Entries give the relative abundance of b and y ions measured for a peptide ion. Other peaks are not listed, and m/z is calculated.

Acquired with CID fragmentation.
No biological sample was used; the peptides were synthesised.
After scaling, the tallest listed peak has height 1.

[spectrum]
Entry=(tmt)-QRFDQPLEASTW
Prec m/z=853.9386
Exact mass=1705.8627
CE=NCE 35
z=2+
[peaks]
306.145 | 0.04 "y2"
358.229 | 0.03 "b1"
464.214 | 0.01 "y4"
501.272 | 0.06 "b6²⁺"
514.330 | 0.03 "b2"
557.814 | 0.07 "b7²⁺"
593.257 | 0.02 "y5"
622.335 | 0.33 "b8²⁺"
657.854 | 0.21 "b9²⁺"
661.398 | 0.02 "b3"
701.370 | 0.18 "b10²⁺"
706.341 | 0.01 "y6"
751.894 | 0.47 "b11²⁺"
776.425 | 1.00 "b4"
803.393 | 0.12 "y7"
904.484 | 0.27 "b5"
931.452 | 0.16 "y8"
1114.621 | 0.08 "b7"
1243.663 | 0.11 "b8"
1314.700 | 0.07 "b9"
1349.648 | 0.02 "y11"
1401.732 | 0.05 "b10"
1502.780 | 0.01 "b11"

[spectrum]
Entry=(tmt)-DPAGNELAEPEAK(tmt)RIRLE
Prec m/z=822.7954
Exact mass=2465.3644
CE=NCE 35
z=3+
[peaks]
345.197 | 0.23 "b1"
513.287 | 0.02 "b3"
530.330 | 0.02 "y4"
557.867 | 0.11 "y7²⁺"
570.308 | 0.02 "b4"
670.914 | 0.33 "y9²⁺"
684.351 | 0.05 "b5"
686.431 | 0.01 "y5"
735.435 | 0.02 "y10²⁺"
770.954 | 0.09 "y11²⁺"
813.394 | 0.06 "b6"
827.496 | 0.04 "y12²⁺"
892.017 | 0.02 "y13²⁺"
926.478 | 0.03 "b7"
949.039 | 0.02 "y14²⁺"
969.028 | 0.04 "b14²⁺"
977.550 | 0.06 "y15²⁺"
997.515 | 0.11 "b8"
1013.068 | 0.02 "y16²⁺"
1043.689 | 0.02 "y6"
1061.594 | 1.00 "y17²⁺"
1114.726 | 0.01 "y7"
1126.558 | 0.18 "b9"
1340.821 | 0.02 "y9"
1352.653 | 0.02 "b11"

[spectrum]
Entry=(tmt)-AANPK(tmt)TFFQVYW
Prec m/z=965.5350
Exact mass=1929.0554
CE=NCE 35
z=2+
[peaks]
301.207 | 0.02 "b1"
368.160 | 0.01 "y2"
372.244 | 0.02 "b2"
486.287 | 0.06 "b3"
521.326 | 0.03 "b6²⁺"
594.861 | 0.05 "b7²⁺"
595.287 | 0.03 "y4"
668.395 | 0.15 "b8²⁺"
732.424 | 0.95 "b9²⁺"
781.958 | 1.00 "b10²⁺"
863.490 | 0.69 "b11²⁺"
940.598 | 0.03 "b5"
1041.646 | 0.02 "b6"
1188.714 | 0.03 "b7"
1335.782 | 0.04 "b8"
1444.783 | 0.06 "y9"
1463.841 | 0.02 "b9"
1558.826 | 0.02 "y10"
1562.910 | 0.01 "b10"
1629.863 | 0.01 "y11"

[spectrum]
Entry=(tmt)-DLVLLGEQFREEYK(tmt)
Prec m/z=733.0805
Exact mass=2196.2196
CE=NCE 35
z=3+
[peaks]
345.197 | 0.41 "b1"
376.276 | 0.53 "y1"
399.216 | 0.04 "y4²⁺"
458.281 | 0.37 "b2"
477.266 | 0.04 "y5²⁺"
539.339 | 0.59 "y2"
550.801 | 0.06 "y6²⁺"
557.350 | 0.43 "b3"
614.830 | 0.78 "y7²⁺"
668.382 | 0.43 "y3"
670.434 | 0.53 "b4"
679.351 | 0.14 "y8²⁺"
700.909 | 0.71 "b10²⁺"
707.862 | 0.37 "y9²⁺"
764.404 | 0.29 "y10²⁺"
765.430 | 0.10 "b11²⁺"
783.518 | 0.43 "b5"
797.424 | 0.39 "y4"
820.946 | 0.69 "y11²⁺"
829.951 | 0.45 "b12²⁺"
840.539 | 0.16 "b6"
870.480 | 0.51 "y12²⁺"
911.483 | 0.22 "b13²⁺"
927.022 | 1.00 "y13²⁺"
953.525 | 0.06 "y5"
969.582 | 0.35 "b7"
1097.640 | 0.14 "b8"
1228.652 | 0.02 "y7"
1244.709 | 0.02 "b9"
1527.800 | 0.04 "y10"
1658.895 | 0.04 "b12"

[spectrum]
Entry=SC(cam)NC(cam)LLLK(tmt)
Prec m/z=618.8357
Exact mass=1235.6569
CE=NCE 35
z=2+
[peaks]
248.070 | 0.25 "b2"
358.268 | 0.02 "y4²⁺"
362.113 | 0.02 "b3"
376.276 | 1.00 "y1"
489.360 | 0.75 "y2"
495.304 | 0.06 "y6²⁺"
522.144 | 0.06 "b4"
575.320 | 0.05 "y7²⁺"
602.444 | 0.49 "y3"
635.228 | 0.12 "b5"
715.528 | 0.11 "y4"
748.312 | 0.31 "b6"
861.396 | 0.37 "b7"
875.559 | 0.07 "y5"
989.602 | 0.33 "y6"

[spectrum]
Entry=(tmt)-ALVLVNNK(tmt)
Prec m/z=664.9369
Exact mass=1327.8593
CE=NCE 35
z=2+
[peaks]
301.207 | 0.39 "b1"
376.276 | 0.19 "y1"
414.291 | 0.70 "b2"
490.319 | 0.22 "y2"
513.360 | 0.97 "b3"
514.837 | 0.16 "y7²⁺"
604.362 | 0.76 "y3"
626.444 | 0.75 "b4"
703.430 | 0.66 "y4"
725.512 | 0.49 "b5"
816.514 | 1.00 "y5"
839.555 | 0.16 "b6"
915.582 | 0.56 "y6"
953.598 | 0.10 "b7"
1028.667 | 0.34 "y7"

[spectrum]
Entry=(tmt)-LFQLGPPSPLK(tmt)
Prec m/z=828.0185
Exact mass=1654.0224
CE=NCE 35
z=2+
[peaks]
343.254 | 0.16 "b1"
376.276 | 0.19 "y1"
434.279 | 0.04 "y6²⁺"
462.789 | 0.04 "y7²⁺"
489.360 | 0.04 "y2"
490.323 | 0.21 "b2"
586.413 | 0.43 "y3"
618.381 | 0.71 "b3"
656.895 | 0.02 "y10²⁺"
673.445 | 0.14 "y4"
731.465 | 0.67 "b4"
770.497 | 0.24 "y5"
788.487 | 0.92 "b5"
867.550 | 0.94 "y6"
885.540 | 0.05 "b6"
924.572 | 1.00 "y7"
1037.656 | 0.31 "y8"
1069.624 | 0.18 "b8"
1165.714 | 0.08 "y9"
1166.677 | 0.04 "b9"
1279.761 | 0.12 "b10"
1312.783 | 0.17 "y10"

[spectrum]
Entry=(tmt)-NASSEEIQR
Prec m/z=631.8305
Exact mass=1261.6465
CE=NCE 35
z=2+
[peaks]
303.178 | 0.03 "y2"
344.213 | 0.20 "b1"
381.193 | 0.02 "y6²⁺"
415.250 | 0.16 "b2"
416.262 | 0.54 "y3"
460.228 | 0.01 "y8²⁺"
502.282 | 0.14 "b3"
545.304 | 0.46 "y4"
589.314 | 0.08 "b4"
674.347 | 0.04 "y5"
718.357 | 0.53 "b5"
761.379 | 0.11 "y6"
847.399 | 1.00 "b6"
848.411 | 0.38 "y7"
919.448 | 0.25 "y8"
960.484 | 0.39 "b7"
1088.542 | 0.33 "b8"

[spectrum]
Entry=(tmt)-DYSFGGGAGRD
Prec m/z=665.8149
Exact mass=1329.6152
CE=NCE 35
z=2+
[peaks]
345.197 | 0.49 "b1"
347.167 | 0.02 "y3"
418.204 | 0.03 "y4"
475.226 | 0.04 "y5"
493.720 | 0.02 "y10²⁺"
508.260 | 0.22 "b2"
532.247 | 0.08 "y6"
589.269 | 0.21 "y7"
595.292 | 0.30 "b3"
599.296 | 1.00 "b10²⁺"
736.337 | 0.21 "y8"
742.361 | 0.26 "b4"
799.382 | 0.24 "b5"
823.369 | 0.34 "y9"
856.404 | 0.26 "b6"
913.425 | 0.38 "b7"
984.462 | 0.37 "b8"
986.433 | 0.96 "y10"
1041.484 | 0.19 "b9"

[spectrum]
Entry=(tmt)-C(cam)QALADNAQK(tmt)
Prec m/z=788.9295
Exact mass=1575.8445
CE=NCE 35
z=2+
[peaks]
376.276 | 0.23 "y1"
390.201 | 0.16 "b1"
504.334 | 0.14 "y2"
518.259 | 0.20 "b2"
575.371 | 0.14 "y3"
589.297 | 0.34 "b3"
689.414 | 1.00 "y4"
702.381 | 0.39 "b4"
773.418 | 0.25 "b5"
804.441 | 0.20 "y5"
875.478 | 0.36 "y6"
888.445 | 0.93 "b6"
988.562 | 0.25 "y7"
1002.488 | 0.11 "b7"
1059.600 | 0.18 "y8"
1073.525 | 0.09 "b8"
1187.658 | 0.09 "y9"
1201.583 | 0.14 "b9"

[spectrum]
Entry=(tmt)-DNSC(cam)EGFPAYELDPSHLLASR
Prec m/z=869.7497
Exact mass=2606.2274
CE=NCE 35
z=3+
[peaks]
262.151 | 0.01 "y2"
333.188 | 0.04 "y3"
345.197 | 0.04 "b1"
348.711 | 0.09 "y6²⁺"
392.227 | 0.01 "y7²⁺"
440.754 | 0.22 "y8²⁺"
446.272 | 0.12 "y4"
459.240 | 0.07 "b2"
498.267 | 0.04 "y9²⁺"
546.272 | 0.07 "b3"
554.809 | 0.16 "y10²⁺"
559.356 | 0.13 "y5"
619.330 | 0.07 "y11²⁺"
696.415 | 0.07 "y6"
700.862 | 0.18 "y12²⁺"
706.303 | 0.15 "b4"
736.381 | 0.04 "y13²⁺"
783.447 | 0.12 "y7"
784.907 | 0.69 "y14²⁺"
835.345 | 0.16 "b5"
858.441 | 0.18 "y15²⁺"
880.500 | 0.68 "y8"
892.367 | 0.22 "b6"
995.527 | 0.38 "y9"
1024.947 | 0.15 "b16²⁺"
1039.435 | 1.00 "b7"
1075.005 | 0.09 "y19²⁺"
1081.489 | 0.22 "b17²⁺"
1108.611 | 0.24 "y10"
1132.026 | 0.12 "y20²⁺"
1138.031 | 0.21 "b18²⁺"
1173.549 | 0.12 "b19²⁺"
1207.525 | 0.13 "b9"
1217.065 | 0.12 "b20²⁺"
1237.654 | 0.19 "y11"
1370.588 | 0.04 "b10"
1400.717 | 0.09 "y12"
1471.754 | 0.03 "y13"
1499.631 | 0.06 "b11"
1568.807 | 0.13 "y14"
1612.715 | 0.01 "b12"
1727.742 | 0.13 "b13"

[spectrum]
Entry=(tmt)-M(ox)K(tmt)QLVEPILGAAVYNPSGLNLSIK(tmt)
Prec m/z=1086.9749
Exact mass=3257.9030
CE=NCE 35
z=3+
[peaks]
376.276 | 0.12 "y1"
377.206 | 0.03 "b1"
458.805 | 0.01 "y6²⁺"
487.316 | 0.03 "y7²⁺"
489.360 | 0.05 "y2"
530.832 | 0.03 "y8²⁺"
576.392 | 0.09 "y3"
579.358 | 0.11 "y9²⁺"
602.362 | 0.07 "b6²⁺"
636.380 | 0.04 "y10²⁺"
689.476 | 0.07 "y4"
707.431 | 0.09 "b8²⁺"
717.911 | 0.05 "y11²⁺"
763.973 | 0.18 "b9²⁺"
767.446 | 0.03 "y12²⁺"
792.483 | 0.11 "b10²⁺"
802.964 | 0.04 "y13²⁺"
803.519 | 0.17 "y5"
828.002 | 0.16 "b11²⁺"
838.483 | 0.05 "y14²⁺"
862.522 | 0.03 "b3"
863.521 | 0.64 "b12²⁺"
866.993 | 0.04 "y15²⁺"
913.055 | 0.93 "b13²⁺"
916.603 | 0.07 "y6"
923.535 | 0.04 "y16²⁺"
973.624 | 0.14 "y7"
975.606 | 0.05 "b4"
980.077 | 0.13 "y17²⁺"
994.586 | 0.66 "b14²⁺"
1028.604 | 0.14 "y18²⁺"
1051.608 | 1.00 "b15²⁺"
1060.656 | 0.28 "y8"
1074.675 | 0.11 "b5"
1100.134 | 0.04 "b16²⁺"
1142.659 | 0.01 "y20²⁺"
1143.650 | 0.11 "b17²⁺"
1157.709 | 0.79 "y9"
1172.161 | 0.05 "b18²⁺"
1199.201 | 0.09 "y21²⁺"
1203.717 | 0.11 "b6"
1228.703 | 0.17 "b19²⁺"
1271.752 | 0.37 "y10"
1285.724 | 0.07 "b20²⁺"
1300.770 | 0.03 "b7"
1342.266 | 0.16 "b21²⁺"
1385.782 | 0.09 "b22²⁺"
1413.854 | 0.03 "b8"
1434.815 | 0.39 "y11"
1442.325 | 0.21 "b23²⁺"
1526.938 | 0.04 "b9"
1533.884 | 0.16 "y12"
1604.921 | 0.05 "y13"
1654.997 | 0.04 "b11"
1726.034 | 0.01 "b12"
1732.979 | 0.08 "y15"
1825.102 | 0.07 "b13"
1988.166 | 0.03 "b14"

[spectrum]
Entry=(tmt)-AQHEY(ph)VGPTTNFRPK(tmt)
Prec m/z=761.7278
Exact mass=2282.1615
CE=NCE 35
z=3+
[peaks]
283.666 | 0.05 "b3²⁺"
301.207 | 0.37 "b1"
315.218 | 0.05 "y3²⁺"
348.187 | 0.20 "b4²⁺"
376.276 | 0.30 "y1"
388.753 | 0.21 "y4²⁺"
429.266 | 0.68 "b2"
445.774 | 0.21 "y5²⁺"
469.702 | 0.36 "b5²⁺"
473.328 | 1.00 "y2"
496.298 | 0.25 "y6²⁺"
519.236 | 0.12 "b6²⁺"
546.822 | 0.12 "y7²⁺"
547.747 | 0.19 "b7²⁺"
566.325 | 0.43 "b3"
595.348 | 0.72 "y8²⁺"
596.273 | 0.12 "b8²⁺"
623.859 | 0.63 "y9²⁺"
629.430 | 0.16 "y3"
646.797 | 0.08 "b9²⁺"
673.393 | 0.49 "y10²⁺"
695.367 | 0.57 "b4"
697.321 | 0.28 "b10²⁺"
754.343 | 0.02 "b11²⁺"
776.498 | 0.14 "y4"
794.908 | 0.70 "y11²⁺"
827.877 | 0.15 "b12²⁺"
859.429 | 0.13 "y12²⁺"
890.541 | 0.18 "y5"
905.927 | 0.36 "b13²⁺"
927.959 | 0.68 "y13²⁺"
938.397 | 0.21 "b5"
954.454 | 0.10 "b14²⁺"
991.589 | 0.15 "y6"
1037.465 | 0.34 "b6"
1092.636 | 0.05 "y7"
1094.487 | 0.30 "b7"
1189.689 | 0.15 "y8"
1191.540 | 0.04 "b8"
1246.711 | 0.32 "y9"
1292.587 | 0.03 "b9"
1345.779 | 0.07 "y10"
1507.678 | 0.04 "b11"
1588.809 | 0.02 "y11"
1654.746 | 0.02 "b12"

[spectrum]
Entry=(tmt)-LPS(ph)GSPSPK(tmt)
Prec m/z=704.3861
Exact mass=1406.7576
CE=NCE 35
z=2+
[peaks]
329.210 | 0.03 "y4²⁺"
343.254 | 0.79 "b1"
376.276 | 0.11 "y1"
440.307 | 0.02 "b2"
473.328 | 0.47 "y2"
484.736 | 0.14 "y7²⁺"
533.263 | 0.09 "y8²⁺"
560.361 | 0.13 "y3"
607.305 | 0.06 "b3"
657.413 | 1.00 "y4"
664.327 | 0.59 "b4"
744.445 | 0.06 "y5"
751.359 | 0.28 "b5"
801.467 | 0.48 "y6"
848.412 | 0.08 "b6"
935.444 | 0.06 "b7"
968.465 | 0.53 "y7"
1032.496 | 0.03 "b8"
1065.518 | 0.40 "y8"